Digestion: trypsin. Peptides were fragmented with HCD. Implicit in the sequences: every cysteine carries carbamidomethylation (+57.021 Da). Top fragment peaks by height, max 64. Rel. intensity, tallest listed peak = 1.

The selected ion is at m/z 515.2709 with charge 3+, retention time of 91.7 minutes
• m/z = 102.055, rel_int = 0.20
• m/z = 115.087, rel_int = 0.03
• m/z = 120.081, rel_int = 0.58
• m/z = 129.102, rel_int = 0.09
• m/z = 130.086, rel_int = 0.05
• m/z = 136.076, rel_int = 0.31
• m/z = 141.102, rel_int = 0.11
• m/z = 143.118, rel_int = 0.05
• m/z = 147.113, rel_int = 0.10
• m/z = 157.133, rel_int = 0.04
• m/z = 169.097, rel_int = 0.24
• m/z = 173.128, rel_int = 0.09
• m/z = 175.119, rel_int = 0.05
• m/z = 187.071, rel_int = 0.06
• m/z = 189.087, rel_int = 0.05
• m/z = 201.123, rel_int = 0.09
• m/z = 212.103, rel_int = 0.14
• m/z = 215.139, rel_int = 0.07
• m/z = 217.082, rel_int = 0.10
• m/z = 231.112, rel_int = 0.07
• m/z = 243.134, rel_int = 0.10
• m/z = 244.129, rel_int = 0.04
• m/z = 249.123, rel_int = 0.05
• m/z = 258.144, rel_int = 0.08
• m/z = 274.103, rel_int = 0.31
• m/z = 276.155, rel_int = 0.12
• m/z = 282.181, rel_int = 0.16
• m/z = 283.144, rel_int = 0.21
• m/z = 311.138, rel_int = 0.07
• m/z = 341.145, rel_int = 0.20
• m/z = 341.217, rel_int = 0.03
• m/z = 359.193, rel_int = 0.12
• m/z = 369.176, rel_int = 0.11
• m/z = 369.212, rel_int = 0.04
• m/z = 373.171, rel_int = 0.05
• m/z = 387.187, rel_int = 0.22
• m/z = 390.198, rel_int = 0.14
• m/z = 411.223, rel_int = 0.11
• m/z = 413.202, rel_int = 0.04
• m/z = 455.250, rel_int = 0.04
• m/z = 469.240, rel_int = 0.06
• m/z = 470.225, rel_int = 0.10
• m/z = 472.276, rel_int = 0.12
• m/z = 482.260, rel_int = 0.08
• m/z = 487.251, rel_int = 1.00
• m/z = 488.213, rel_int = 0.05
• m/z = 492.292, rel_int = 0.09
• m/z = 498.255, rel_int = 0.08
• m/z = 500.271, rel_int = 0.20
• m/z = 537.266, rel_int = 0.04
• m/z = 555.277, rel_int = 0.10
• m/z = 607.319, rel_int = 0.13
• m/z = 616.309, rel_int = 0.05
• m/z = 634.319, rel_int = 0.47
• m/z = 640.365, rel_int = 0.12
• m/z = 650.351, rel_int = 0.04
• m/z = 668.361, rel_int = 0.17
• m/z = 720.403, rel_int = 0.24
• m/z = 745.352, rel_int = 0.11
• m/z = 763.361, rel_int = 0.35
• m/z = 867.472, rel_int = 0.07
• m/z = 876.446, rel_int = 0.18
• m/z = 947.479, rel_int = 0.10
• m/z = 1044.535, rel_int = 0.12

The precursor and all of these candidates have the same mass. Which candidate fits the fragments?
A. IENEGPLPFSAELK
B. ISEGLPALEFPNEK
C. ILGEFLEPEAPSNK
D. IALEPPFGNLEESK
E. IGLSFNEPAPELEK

B, that is, ISEGLPALEFPNEK. Series b and y, matched ions: 2 for A, 14 for B, 1 for C, 1 for D and 2 for E.

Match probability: 99%
Peak annotations:
* 102.055 = immonium E
* 120.081 = immonium F
* 129.102 = y1-H2O
* 130.086 = y1-NH3
* 141.102 = internal-PA-CO
* 147.113 = y1
* 169.097 = internal-PA
* 173.128 = a2
* 187.071 = internal-EG
* 189.087 = internal-SE-CO
* 201.123 = b2
* 212.103 = internal-PN
* 215.139 = internal-LE-CO
* 217.082 = internal-SE
* 243.134 = internal-LE
* 244.129 = y4²⁺
* 258.144 = y2-H2O
* 274.103 = internal-SEG
* 276.155 = y2
* 282.181 = internal-LPA
* 341.145 = internal-PNE
* 359.193 = a4
* 369.176 = b4-H2O
* 373.171 = y3-NH3
* 387.187 = b4
* 390.198 = y3
* 411.223 = internal-PALE
* 469.240 = y4-H2O
* 470.225 = y4-NH3
* 472.276 = a5
* 482.260 = b5-H2O
* 487.251 = y4
* 488.213 = internal-EFPN
* 500.271 = b5
* 616.309 = y5-H2O
* 634.319 = y5
* 640.365 = a7
* 650.351 = b7-H2O
* 668.361 = b7
* 745.352 = y6-H2O
* 763.361 = y6
* 876.446 = y7
* 947.479 = y8
* 1044.535 = y9